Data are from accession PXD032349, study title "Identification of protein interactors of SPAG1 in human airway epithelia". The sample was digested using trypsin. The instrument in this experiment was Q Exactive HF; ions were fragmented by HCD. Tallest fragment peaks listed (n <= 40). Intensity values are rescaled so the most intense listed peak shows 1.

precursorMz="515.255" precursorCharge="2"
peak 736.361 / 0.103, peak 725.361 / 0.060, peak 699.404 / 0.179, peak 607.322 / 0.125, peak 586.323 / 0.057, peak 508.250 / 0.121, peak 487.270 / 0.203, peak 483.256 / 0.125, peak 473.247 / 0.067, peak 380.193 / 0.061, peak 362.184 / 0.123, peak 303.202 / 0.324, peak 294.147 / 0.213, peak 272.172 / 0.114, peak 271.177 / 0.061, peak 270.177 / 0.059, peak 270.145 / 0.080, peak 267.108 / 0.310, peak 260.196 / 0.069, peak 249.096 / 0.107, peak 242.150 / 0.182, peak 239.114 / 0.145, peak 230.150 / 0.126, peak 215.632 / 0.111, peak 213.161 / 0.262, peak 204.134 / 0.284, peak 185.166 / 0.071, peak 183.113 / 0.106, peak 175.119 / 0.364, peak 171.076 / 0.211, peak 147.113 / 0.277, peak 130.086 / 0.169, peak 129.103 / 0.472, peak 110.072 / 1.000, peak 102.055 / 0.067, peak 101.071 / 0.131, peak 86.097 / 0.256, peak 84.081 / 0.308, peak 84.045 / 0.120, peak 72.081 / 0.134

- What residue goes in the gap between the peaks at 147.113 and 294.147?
  The peaks are 147.034 apart, matching methionine (M) with oxidation with residue mass 147.035.

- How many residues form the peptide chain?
  8 residues long.

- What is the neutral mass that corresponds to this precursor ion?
  The m/z less the proton mass (1.00728), all multiplied by 2, is 1028.495 Da.

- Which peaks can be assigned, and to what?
  147.113: y1, 294.147: y2, 267.108: b2, 380.193: b3, 508.250: b4, 607.322: b5, 736.361: b6, 129.103: y1-H2O, 130.086: y1-NH3, 230.150: y2-CH4SO, 699.404: y6-CH4SO, 249.096: b2-H2O, 362.184: b3-H2O, 239.114: a2, 483.256: precursor-CH4SO++, 242.150: internal LQ, 72.081: imm V, 84.045: imm E-H2O, 84.081: imm K-NH3, 86.097: imm L/I, 101.071: imm Q, 102.055: imm E, 110.072: imm H

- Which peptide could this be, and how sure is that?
  HELQVEM[Oxidation]K (very strong)

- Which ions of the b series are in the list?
  b2, b3, b4, b5 and b6.

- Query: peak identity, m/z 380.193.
  m/z 380.193 is assigned as b3, that is, the first 3 residues (HEL), charge 1+.

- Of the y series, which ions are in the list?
  y1 and y2.